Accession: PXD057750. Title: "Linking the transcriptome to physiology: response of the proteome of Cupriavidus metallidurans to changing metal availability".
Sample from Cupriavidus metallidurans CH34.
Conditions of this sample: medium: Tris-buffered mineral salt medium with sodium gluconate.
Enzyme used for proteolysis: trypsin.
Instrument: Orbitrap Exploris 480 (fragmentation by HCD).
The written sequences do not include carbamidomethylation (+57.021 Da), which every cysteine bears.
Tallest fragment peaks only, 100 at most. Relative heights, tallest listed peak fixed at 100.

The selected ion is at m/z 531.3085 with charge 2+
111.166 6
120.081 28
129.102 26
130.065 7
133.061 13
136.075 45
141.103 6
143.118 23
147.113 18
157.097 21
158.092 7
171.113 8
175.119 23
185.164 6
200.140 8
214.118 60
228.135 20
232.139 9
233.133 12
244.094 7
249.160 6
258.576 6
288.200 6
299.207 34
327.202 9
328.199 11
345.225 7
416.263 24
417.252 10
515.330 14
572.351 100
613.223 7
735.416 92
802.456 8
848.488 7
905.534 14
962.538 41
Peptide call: VGGLYGVALGR (0.99)
Calculated monoisotopic mass: 1060.6029 Da | Error: -0.5 ppm | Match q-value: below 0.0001 | Protein: Leucyl/phenylalanyl-tRNA--protein transferase (aat, Q1LP24) | Order not fixed by the main ion series: none
Fragment assignments: {"175.119": "y1", "232.139": "y2", "345.225": "y3", "416.263": "y4", "515.330": "y5", "572.351": "y6", "735.416": "y7", "848.488": "y8", "962.538": "y10", "157.097": "b2", "214.118": "b3", "327.202": "b4", "158.092": "y1-NH3", "328.199": "y3-NH3", "129.102": "a2", "299.207": "a4", "143.118": "int. GL-CO", "171.113": "int. GL", "228.135": "int. GGL", "136.075": "Imm-Y"}